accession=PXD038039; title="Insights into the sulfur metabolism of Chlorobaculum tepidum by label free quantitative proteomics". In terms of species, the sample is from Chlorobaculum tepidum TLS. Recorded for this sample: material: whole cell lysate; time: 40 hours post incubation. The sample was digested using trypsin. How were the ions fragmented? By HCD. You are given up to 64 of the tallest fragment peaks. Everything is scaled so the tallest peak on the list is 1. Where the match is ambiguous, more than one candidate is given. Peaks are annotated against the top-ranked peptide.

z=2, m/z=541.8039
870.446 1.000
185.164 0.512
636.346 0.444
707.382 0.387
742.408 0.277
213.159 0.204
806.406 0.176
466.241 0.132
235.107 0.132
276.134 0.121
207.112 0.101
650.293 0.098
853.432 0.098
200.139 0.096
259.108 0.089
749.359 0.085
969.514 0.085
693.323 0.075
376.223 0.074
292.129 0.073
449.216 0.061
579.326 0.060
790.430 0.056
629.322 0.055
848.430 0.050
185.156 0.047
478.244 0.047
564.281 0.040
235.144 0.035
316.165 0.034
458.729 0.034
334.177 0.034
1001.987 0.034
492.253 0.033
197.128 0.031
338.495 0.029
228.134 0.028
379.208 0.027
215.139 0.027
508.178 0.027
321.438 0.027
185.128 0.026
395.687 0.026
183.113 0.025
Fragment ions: 379.208 [y3+], 466.241 [y4+], 579.326 [y5+], 636.346 [y6+], 707.382 [y7+], 870.446 [y8+], 969.514 [y9+], 213.159 [b2+], 376.223 [b3+], 449.216 [y4-NH3+], 185.164 [a2+], 207.112 [int(YA-CO)], 235.107 [int(YA)], 292.129 [int(YAG)], 334.177 [int(VYA)]
Peptide candidates: {"LVYAGISGFR": "99%"}
PTMs: none
Monoisotopic mass: 1081.5920 Da
Precursor error: +1.1 ppm
Intensity explained: 65%
Protein: TPR domain protein (CT1998, Q8KB00)
Taxon: Chlorobaculum tepidum
Precursor neutral mass: 1081.593 Da
Residues the ladder does not order: G8-R10